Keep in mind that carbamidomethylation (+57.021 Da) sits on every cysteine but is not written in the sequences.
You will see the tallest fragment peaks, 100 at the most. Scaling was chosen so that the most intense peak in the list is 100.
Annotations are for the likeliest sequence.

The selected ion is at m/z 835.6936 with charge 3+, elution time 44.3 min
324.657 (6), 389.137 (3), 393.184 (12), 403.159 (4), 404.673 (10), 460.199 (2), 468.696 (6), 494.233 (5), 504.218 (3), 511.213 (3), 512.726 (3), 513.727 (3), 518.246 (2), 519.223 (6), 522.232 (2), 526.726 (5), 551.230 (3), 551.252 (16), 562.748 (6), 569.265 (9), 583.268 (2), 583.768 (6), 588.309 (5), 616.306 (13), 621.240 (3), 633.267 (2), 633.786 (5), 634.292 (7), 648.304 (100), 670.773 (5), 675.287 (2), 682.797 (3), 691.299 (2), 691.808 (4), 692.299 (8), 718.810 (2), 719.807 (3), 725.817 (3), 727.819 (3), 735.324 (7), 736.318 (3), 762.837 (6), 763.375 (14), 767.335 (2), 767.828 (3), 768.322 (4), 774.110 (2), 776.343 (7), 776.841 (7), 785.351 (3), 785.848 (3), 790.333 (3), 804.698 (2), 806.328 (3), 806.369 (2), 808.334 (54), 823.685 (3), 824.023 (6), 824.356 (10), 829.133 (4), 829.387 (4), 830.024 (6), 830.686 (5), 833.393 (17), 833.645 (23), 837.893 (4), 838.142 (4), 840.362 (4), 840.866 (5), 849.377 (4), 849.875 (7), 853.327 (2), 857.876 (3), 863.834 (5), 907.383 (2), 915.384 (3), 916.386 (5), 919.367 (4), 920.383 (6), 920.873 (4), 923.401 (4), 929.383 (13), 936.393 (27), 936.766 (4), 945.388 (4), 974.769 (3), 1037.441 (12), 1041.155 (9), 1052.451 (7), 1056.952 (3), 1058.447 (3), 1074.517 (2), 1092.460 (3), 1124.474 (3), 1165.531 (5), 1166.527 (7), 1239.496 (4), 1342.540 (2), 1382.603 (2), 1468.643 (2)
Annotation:
m/z 324.657: y6^2
m/z 393.184: y3
m/z 403.159: int(CEL)
m/z 404.673: y7^2
m/z 468.696: y8^2
m/z 494.233: y4
m/z 519.223: y9^2
m/z 526.726: b8^2
m/z 551.252: y5
m/z 562.748: y10^2
m/z 583.268: b9^2
m/z 588.309: a5
m/z 616.306: b5
m/z 633.786: b10^2
m/z 634.292: b10^2 isotope
m/z 648.304: y6
m/z 670.773: y12^2
m/z 682.797: b11-NH3^2
m/z 691.299: b11^2
m/z 718.810: y13-NH3^2
m/z 725.817: b12-H2O^2
m/z 763.375: b6
m/z 776.343: b13-H2O^2
m/z 776.841: b13-NH3^2
m/z 785.351: b13^2
m/z 785.848: b13^2 isotope
m/z 790.333: y7-H2O
m/z 808.334: y7
m/z 830.024: precursor-NH3^3
m/z 840.362: b14-H2O^2
m/z 840.866: b14-NH3^2
m/z 849.377: b14^2
m/z 849.875: b14^2 isotope
m/z 919.367: y8-NH3
m/z 920.383: b15-H2O^2
m/z 920.873: b15-NH3^2
m/z 923.401: b7
m/z 929.383: b15^2
m/z 936.393: y8
m/z 945.388: y16^2
m/z 1037.441: y9
m/z 1052.451: b8
m/z 1056.952: b18^2
m/z 1124.474: y10
m/z 1165.531: b9
m/z 1166.527: b9 isotope
m/z 1239.496: y11
m/z 1468.643: b12
Candidate: VKDCIFCELTDSTQCPGTSMR
Posterior probability: 99%
Chemical formula: C101H165N29O37S4
Monoisotopic mass: 2504.0804 Da
Precursor error: -8.5 ppm
Neutral mass: 2504.059 Da
Termini: one end was not made by the enzyme
Residues whose order the peaks leave open: V1-I5, S19-R21

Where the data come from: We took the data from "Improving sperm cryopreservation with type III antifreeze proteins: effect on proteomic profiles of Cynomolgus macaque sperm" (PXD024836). Experimental condition: organism: Macaca fascicularis; material: sperm. The proteins had been digested by trypsin. Mass spectrometer used: timsTOF Pro.